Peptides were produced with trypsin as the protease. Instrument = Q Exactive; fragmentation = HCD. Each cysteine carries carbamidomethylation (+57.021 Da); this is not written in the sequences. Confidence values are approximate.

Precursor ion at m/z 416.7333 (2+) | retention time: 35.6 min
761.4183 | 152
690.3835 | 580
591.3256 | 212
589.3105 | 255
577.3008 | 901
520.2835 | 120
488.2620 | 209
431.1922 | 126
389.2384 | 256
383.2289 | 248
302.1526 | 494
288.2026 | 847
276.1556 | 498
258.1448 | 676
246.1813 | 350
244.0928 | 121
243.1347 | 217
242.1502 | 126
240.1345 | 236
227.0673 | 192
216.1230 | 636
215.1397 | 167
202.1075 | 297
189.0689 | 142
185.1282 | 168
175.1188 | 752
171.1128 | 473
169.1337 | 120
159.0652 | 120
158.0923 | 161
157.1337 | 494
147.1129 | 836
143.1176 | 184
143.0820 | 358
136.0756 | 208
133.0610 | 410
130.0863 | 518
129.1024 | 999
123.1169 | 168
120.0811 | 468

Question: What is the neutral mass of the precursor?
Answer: Neutral mass = 2 × (m/z − 1.00728) = 831.452 Da.

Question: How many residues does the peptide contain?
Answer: A total of 8 residues.

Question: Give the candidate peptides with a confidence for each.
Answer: AALGMIEK (0.99)

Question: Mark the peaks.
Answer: y1-H2O = 129.1024, y1-NH3 = 130.0863, b2 = 143.0820, y1 = 147.1129, int ALG = 242.1502, y2-H2O = 258.1448, y2 = 276.1556, int LGM = 302.1526, y3 = 389.2384, y4 = 520.2835, y5 = 577.3008, y6 = 690.3835, y7 = 761.4183

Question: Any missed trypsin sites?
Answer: Missed cleavages: none.

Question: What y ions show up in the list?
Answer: y1, y2, y3, y4, y5, y6 and y7.

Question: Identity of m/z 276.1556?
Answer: Identity of m/z 276.1556: y2 - the last 2 residues (EK), charge 1+.

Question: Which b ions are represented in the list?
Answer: b2.